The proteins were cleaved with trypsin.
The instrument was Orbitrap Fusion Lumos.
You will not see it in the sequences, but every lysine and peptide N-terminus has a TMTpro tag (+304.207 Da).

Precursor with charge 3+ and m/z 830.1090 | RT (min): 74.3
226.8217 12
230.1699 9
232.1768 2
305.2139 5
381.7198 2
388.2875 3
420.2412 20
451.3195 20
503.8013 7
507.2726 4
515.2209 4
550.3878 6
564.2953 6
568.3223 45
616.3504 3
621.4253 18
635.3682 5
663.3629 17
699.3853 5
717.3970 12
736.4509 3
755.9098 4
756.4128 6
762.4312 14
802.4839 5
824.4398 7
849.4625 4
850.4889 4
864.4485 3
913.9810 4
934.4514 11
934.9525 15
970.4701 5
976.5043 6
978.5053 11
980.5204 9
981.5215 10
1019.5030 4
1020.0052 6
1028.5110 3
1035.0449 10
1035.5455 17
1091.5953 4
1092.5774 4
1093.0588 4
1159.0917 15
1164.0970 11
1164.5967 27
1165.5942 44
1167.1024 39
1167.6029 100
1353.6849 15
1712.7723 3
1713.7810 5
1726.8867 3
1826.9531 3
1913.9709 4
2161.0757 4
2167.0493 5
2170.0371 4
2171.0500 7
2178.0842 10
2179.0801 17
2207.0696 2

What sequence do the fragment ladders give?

From precursor m/z 830.1090 and charge 3+, the neutral mass comes to 2487.305 Da.

The y ions, taken from the C-terminus, build up from water plus a proton (19.018):
y1 451.3195: +432.3017 = K(+304.21)
y2 550.3878: +99.0683 = V
y3 621.4253: +71.0375 = A
y4 736.4509: +115.0256 = D
y5 850.4889: +114.0380 = N
y? 1726.8867: +876.3978 = an unresolved gap
Step from the last y ion to MH+: 761.43 = an unresolved gap

In the b series, reading runs from the N-terminus and begins at a proton (1.007):
b1 420.2412: +419.2339 = D with the terminal +304.21
b2 507.2726: +87.0314 = S
b3 564.2953: +57.0227 = G
b4 663.3629: +99.0676 = V
b5 762.4312: +99.0683 = V
b6 849.4625: +87.0313 = S
b7 978.5053: +129.0428 = E
b8 1091.5953: +113.0900 = L/I
b10 1353.6849: +262.0896 = a gap consistent with D + F, or M + M

Joining the ladders at b 1353.6849 and y 850.4889: 285.15 = a gap consistent with E + R, or V + W

These singly charged ions give only part of the sequence: DSGVVSEL<gap 262.0896><gap 285.15>NDAVK. Read L as L or I.

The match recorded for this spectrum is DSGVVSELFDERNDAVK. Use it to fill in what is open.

Gap 262.0896 -> FD (262.095)
Gap 285.15 -> ER (285.144)
Peptide mass: 2487.310 Da (calculated).

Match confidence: confident
Ion assignments:
| m/z | ion |
|---|---|
| 568.32 | y7^2 |
| 420.24 | b1 |
| 451.32 | y1 |
| 621.43 | y3 |
| 1035.55 | y16^2 13C |
| 663.36 | b4 |
| 934.95 | b14^2 13C |
| 1353.68 | b10 |
| 762.43 | b5 |
| 978.51 | b7 |
| 934.45 | b14^2 |
| 1035.04 | y16^2 |
| 824.44 | prec-17^3 |
| 503.80 | y6^2 |
| 756.41 | y10^2 13C |
| 1020.01 | b16^2 13C |
| 564.30 | b3 |
| 550.39 | y2 |
| 305.21 | tag ion |
| 635.37 | a4 |
| 850.49 | y5 |
| 507.27 | b2 |
| 1091.60 | b8 |
| 755.91 | y10^2 |
| 515.22 | int. DERN |
| 849.46 | b6 |
| 1019.50 | b16^2 |
| 736.45 | y4 |
| 1726.89 | y12 |